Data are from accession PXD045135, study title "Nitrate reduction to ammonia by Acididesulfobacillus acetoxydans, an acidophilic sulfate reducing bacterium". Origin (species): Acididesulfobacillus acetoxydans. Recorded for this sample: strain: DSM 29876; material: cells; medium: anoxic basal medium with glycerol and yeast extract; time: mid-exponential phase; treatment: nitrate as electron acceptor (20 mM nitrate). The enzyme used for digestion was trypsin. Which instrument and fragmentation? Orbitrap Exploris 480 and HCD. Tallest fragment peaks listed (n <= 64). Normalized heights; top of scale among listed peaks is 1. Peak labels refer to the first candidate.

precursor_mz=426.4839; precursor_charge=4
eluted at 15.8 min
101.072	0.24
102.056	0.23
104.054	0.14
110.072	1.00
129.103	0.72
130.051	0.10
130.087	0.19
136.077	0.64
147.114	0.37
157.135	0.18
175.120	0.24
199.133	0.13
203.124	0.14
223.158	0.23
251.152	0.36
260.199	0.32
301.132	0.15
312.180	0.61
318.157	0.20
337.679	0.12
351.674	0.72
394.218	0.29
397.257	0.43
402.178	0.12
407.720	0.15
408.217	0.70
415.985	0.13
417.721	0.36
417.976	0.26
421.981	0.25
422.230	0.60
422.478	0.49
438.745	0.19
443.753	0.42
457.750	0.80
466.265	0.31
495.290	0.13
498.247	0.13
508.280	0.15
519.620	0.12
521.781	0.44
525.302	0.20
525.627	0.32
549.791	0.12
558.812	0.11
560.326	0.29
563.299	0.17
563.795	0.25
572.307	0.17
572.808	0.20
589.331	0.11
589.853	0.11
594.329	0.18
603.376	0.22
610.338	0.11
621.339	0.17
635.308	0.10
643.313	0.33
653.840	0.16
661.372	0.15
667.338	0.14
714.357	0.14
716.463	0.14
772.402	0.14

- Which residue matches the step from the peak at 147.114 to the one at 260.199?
  The residue matching the gap of 113.085 is leucine or isoleucine (L/I), residue mass 113.084.

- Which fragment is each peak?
  y1 147.114
y2 260.199
y3 397.257
y3^2 199.133
y4 560.326
y5 661.372
b5^2 351.674
b6^2 408.217
b7^2 457.750
b8^2 521.781
b9^2 572.307
b10^2 653.840
y1-18 129.103
y1-17 130.087
y6-17 772.402
y10-18^2 621.339
b9-18^2 563.299
b9-17^2 563.795
precursor-18^4 421.981
precursor-17^4 422.230
int(HL-28) 223.158
int(HL) 251.152
int(YH) 301.132
int(TYH) 402.178
Q immonium 101.072
E immonium 102.056
M immonium 104.054
H immonium 110.072
Y immonium 136.077
precursor-17^4 iso1 422.478
b9^2 iso1 572.808

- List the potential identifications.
  MRREEIVQTYHLK 0.99

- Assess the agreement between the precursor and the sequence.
  A theoretical m/z of 426.4819 puts the error at +4.7 ppm.